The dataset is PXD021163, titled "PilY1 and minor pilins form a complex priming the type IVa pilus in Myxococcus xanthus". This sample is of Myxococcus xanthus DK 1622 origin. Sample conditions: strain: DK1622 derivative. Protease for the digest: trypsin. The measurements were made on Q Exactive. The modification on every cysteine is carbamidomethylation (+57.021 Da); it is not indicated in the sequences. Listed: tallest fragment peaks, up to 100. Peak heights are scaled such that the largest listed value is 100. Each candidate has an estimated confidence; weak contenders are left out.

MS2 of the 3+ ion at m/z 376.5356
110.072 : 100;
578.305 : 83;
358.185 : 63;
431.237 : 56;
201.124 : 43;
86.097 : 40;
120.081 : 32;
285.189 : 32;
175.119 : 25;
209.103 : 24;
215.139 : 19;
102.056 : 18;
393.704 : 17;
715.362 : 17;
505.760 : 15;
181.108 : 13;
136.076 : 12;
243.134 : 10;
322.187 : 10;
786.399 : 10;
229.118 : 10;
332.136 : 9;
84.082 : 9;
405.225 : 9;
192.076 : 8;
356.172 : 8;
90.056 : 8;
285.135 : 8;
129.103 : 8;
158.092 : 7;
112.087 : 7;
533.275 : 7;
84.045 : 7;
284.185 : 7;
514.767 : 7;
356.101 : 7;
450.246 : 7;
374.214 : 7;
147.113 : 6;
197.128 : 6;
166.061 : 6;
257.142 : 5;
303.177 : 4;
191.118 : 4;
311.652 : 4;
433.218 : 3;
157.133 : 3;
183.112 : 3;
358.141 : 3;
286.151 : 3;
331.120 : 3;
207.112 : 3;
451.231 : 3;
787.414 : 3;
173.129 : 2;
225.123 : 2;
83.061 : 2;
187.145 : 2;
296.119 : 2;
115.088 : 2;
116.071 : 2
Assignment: VELAHFGAGAR
Match probability: 0.99
Monoisotopic mass: 1126.5883 Da
Error: -3.0 ppm
Explained intensity: 79%
Source protein: TonB dependent receptor (MXAN_6716, Q1CXP0)
Position in protein: 340-350
Residues the ladder does not order: G9-A10
Peaks accounted for: 84.045 [imm. E-H2O], 86.097 [imm. L/I], 102.056 [imm. E], 110.072 [imm. H], 112.087 [imm. R-NH3], 120.081 [imm. F], 158.092 [y1-NH3], 175.119 [y1], 181.108 [int(AH-CO)], 201.124 [a2], 209.103 [int(AH)], 215.139 [int(EL-CO)], 225.123 [int(EL-H2O)], 229.118 [b2], 243.134 [int(EL)], 257.142 [int(HF-CO)], 285.135 [int(HF)], 286.151 [y3-NH3], 303.177 [y3], 322.187 [int(LAH)], 356.172 [int(AHF)], 358.185 [y7(2+)], 374.214 [y4], 393.704 [y8(2+)], 431.237 [y5], 450.246 [y9(2+)], 451.231 [int(ELAH)], 505.760 [y10-H2O(2+)], 514.767 [y10(2+)], 578.305 [y6], 715.362 [y7], 786.399 [y8]